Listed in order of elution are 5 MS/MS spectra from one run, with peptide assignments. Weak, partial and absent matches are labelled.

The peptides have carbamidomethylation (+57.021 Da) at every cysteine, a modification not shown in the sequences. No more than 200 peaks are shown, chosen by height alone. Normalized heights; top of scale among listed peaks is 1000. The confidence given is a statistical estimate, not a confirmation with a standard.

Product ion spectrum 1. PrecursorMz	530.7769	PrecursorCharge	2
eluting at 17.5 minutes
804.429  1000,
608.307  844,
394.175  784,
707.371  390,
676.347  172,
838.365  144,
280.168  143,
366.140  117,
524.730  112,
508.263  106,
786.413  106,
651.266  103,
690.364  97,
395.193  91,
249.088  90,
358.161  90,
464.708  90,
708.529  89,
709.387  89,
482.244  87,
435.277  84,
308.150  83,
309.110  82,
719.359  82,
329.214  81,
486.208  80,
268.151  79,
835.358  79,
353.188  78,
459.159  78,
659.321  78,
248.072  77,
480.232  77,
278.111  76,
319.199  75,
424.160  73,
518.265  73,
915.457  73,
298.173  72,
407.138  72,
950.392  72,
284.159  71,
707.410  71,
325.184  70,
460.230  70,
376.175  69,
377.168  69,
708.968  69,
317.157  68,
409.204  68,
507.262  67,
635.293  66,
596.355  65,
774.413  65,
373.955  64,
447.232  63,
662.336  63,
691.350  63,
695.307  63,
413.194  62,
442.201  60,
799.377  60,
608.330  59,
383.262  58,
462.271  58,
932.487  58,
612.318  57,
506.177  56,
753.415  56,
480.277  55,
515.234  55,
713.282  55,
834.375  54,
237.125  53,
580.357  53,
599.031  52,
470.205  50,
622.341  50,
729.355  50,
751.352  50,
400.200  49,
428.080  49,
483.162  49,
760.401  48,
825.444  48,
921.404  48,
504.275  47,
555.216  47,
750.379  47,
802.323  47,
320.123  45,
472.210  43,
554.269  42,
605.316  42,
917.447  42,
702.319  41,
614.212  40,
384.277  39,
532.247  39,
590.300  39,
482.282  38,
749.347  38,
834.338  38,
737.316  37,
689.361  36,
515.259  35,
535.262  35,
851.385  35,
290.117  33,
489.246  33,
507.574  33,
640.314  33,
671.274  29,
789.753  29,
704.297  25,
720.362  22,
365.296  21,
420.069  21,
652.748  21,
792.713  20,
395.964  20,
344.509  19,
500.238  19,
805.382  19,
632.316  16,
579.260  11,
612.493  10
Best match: AGQPVTLSCK, 95%
Ions assigned:
394.175 y3 +SCK
507.262 y4 +L
608.307 y5 +T
707.371 y6 +V
804.429 y7 +P
932.487 y8 +Q
290.117 y2-NH3
489.246 y4-H2O
590.300 y5-H2O
689.361 y6-H2O
786.413 y7-H2O
915.457 y8-NH3

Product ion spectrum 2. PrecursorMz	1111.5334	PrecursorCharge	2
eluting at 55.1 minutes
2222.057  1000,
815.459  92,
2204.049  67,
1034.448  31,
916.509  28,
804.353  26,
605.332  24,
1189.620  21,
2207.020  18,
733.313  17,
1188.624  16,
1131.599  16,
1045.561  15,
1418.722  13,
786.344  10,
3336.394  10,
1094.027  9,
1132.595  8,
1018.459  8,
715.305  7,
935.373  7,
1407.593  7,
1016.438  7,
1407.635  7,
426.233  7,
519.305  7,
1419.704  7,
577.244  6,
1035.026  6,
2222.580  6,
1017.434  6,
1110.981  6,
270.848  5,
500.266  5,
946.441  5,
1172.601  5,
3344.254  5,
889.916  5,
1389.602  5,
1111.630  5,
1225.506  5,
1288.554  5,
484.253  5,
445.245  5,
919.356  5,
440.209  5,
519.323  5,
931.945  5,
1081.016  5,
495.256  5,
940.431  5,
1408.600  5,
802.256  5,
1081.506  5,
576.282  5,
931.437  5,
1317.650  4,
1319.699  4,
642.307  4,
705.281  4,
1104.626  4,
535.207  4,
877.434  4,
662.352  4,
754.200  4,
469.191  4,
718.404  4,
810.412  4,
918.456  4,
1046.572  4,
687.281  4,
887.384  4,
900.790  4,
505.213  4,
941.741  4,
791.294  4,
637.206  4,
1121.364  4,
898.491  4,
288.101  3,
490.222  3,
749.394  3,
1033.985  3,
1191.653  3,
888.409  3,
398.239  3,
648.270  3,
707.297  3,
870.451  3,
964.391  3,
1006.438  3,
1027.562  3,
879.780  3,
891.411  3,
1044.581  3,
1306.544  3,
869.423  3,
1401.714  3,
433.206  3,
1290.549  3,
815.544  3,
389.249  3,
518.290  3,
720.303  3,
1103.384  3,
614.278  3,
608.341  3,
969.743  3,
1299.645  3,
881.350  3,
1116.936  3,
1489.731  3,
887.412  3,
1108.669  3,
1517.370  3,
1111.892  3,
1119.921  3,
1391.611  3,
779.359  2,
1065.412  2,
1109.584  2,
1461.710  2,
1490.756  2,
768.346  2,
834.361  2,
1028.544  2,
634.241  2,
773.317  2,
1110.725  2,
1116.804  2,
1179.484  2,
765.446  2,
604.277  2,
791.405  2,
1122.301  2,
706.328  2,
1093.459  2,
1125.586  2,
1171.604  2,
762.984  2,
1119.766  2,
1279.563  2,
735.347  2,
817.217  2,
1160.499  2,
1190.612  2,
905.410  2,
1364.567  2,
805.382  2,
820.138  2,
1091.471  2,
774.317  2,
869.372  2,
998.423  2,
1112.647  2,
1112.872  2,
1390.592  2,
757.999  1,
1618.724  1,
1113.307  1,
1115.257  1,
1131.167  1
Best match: M[+15.9949]LKGDGDATEETAVAMASPRR, 60%
Ions assigned:
1188.624 y11
1317.650 y12 +E
1418.722 y13 +T
1489.731 y14 +A
733.313 b7
804.353 b8 +A
905.410 b9 +T
1034.448 b10 +E
946.441 b19^2
870.451 y8-NH3
1171.604 y11-NH3
1299.645 y12-H2O
715.305 b7-H2O
786.344 b8-H2O
887.384 b9-H2O
1016.438 b10-H2O
1618.724 b16-H2O
2222.057 prec
1017.434 b10-H2O isotope
1189.620 y11 isotope

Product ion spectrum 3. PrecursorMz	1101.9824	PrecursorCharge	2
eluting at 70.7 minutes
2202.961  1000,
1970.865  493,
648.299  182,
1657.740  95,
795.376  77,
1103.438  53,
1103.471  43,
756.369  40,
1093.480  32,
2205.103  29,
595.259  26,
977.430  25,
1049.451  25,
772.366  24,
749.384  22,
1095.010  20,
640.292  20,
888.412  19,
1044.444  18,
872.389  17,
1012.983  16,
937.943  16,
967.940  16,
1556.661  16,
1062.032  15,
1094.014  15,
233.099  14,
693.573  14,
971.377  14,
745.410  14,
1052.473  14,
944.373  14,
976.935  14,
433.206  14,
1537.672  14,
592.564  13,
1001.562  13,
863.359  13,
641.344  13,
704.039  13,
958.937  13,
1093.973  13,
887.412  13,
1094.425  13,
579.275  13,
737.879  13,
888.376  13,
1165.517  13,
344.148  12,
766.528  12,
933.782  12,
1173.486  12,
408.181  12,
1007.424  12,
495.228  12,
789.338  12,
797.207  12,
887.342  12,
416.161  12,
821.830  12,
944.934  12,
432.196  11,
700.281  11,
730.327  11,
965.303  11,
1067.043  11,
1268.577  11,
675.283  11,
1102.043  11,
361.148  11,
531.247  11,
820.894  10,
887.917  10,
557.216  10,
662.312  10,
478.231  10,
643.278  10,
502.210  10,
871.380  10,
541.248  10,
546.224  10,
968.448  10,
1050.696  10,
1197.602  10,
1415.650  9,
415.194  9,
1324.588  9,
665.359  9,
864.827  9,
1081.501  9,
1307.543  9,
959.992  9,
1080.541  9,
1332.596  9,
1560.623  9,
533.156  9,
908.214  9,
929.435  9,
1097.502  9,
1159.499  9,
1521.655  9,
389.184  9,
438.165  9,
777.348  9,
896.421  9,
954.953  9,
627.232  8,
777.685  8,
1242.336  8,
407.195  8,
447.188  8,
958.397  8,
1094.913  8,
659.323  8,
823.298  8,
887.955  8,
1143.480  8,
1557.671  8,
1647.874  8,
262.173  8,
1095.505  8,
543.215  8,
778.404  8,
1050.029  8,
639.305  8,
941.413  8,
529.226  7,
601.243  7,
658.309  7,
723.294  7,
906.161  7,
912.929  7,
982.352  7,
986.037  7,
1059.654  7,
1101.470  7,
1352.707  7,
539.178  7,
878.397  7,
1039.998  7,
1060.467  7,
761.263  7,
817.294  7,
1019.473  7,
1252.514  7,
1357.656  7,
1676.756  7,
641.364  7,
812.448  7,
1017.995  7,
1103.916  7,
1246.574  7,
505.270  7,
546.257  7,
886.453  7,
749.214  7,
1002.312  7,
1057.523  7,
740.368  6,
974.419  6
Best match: TMPTDPLDSTM[+15.9949]TTFPGSMEK, 90%
Ions assigned:
407.195 y3 +MEK
648.299 y6 +PGS
795.376 y7 +F
896.421 y8 +T
1332.596 y12
1657.740 y15 +PLD
1970.865 y18 +PTD
233.099 b2 +TM
546.224 b5 +PTD
643.278 b6 +P
756.369 b7 +L
871.380 b8 +D
1307.543 b12
389.184 y3-H2O
777.348 y7-H2O
878.397 y8-H2O
976.935 y18-H2O^2
977.430 y18-NH3^2
1537.672 b14-H2O
1093.480 prec-NH3^2
2202.961 prec
639.305 PTDPLD internal
1093.973 prec-NH3^2 isotope

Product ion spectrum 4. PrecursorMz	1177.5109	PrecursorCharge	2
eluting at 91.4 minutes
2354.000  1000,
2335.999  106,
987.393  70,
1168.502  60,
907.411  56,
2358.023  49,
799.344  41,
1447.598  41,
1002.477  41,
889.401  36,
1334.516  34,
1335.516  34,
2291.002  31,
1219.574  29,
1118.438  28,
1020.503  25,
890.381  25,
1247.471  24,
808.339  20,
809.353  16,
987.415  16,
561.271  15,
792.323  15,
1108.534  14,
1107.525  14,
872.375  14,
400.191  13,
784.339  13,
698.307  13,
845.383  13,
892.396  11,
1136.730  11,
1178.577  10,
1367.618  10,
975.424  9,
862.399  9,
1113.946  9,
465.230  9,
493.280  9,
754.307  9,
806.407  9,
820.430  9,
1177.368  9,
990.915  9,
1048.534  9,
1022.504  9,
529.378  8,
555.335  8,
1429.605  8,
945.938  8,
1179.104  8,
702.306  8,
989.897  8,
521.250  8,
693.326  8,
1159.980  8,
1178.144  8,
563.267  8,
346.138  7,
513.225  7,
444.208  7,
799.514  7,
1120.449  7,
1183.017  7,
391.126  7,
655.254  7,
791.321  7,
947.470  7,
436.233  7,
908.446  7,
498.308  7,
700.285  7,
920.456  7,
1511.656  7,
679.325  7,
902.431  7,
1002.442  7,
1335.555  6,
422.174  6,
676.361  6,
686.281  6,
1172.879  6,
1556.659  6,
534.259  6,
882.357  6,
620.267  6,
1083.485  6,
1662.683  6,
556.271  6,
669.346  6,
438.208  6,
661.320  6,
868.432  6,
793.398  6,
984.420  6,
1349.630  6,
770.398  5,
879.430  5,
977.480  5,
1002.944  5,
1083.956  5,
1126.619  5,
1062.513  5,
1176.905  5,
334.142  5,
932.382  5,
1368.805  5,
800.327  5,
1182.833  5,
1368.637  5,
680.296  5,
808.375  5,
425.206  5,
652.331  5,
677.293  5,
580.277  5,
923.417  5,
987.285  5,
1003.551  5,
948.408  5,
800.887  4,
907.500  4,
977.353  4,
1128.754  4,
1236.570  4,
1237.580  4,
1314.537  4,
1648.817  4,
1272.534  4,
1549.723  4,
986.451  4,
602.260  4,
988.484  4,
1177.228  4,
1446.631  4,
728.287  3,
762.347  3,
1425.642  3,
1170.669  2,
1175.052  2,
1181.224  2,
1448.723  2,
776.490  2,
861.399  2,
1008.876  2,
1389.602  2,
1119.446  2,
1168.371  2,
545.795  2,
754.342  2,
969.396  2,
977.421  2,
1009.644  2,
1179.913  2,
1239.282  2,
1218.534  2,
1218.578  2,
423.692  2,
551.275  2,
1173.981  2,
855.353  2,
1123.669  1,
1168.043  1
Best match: TSYNLNDVLSEMGMTDM[+15.9949]FGGR, 80% / TSYNLNDVLSEMGM[+15.9949]TDMFGGR, 10%
Same sequence; the site is what is uncertain.
Ions assigned (first sequence):
436.233 y4
799.344 y7 +TDM[+15.9949]
987.393 y9 +GM
1118.438 y10 +M
1247.471 y11 +E
1334.516 y12 +S
1447.598 y13 +L
1083.485 y19^2
693.326 b6
808.339 b7 +D
907.411 b8 +V
1020.503 b9 +L
1107.525 b10 +S
1236.570 b11 +E
1367.618 b12 +M
969.396 y9-H2O
1429.605 y13-H2O
334.142 b3-H2O
561.271 b5-H2O
791.321 b7-NH3
889.401 b8-H2O
890.381 b8-NH3
1002.477 b9-H2O
1218.578 b11-H2O
1168.502 prec-H2O^2
2354.000 prec
1108.534 b10 isotope
1119.446 y10 isotope
1237.580 b11 isotope
1335.516 y12 isotope

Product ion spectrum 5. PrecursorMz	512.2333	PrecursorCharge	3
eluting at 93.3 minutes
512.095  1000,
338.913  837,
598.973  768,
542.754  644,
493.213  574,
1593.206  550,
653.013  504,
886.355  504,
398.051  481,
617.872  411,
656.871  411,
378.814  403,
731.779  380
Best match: KCGFGVCLDCYR, 30%
Ions assigned:
886.355 y6
493.213 b4

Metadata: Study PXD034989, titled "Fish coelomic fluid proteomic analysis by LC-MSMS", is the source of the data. Whole fluids stacked on NuPAGE gel and in-gel trypsin digested; HPLC fractions digested in solution. nanoLC on Aurora C18 column with 120 min (fluids) or 40 min (fractions) gradient, timsTOF Pro PASEF DDA. Proteins were digested with trypsin. Acquisition instrument: timsTOF Pro.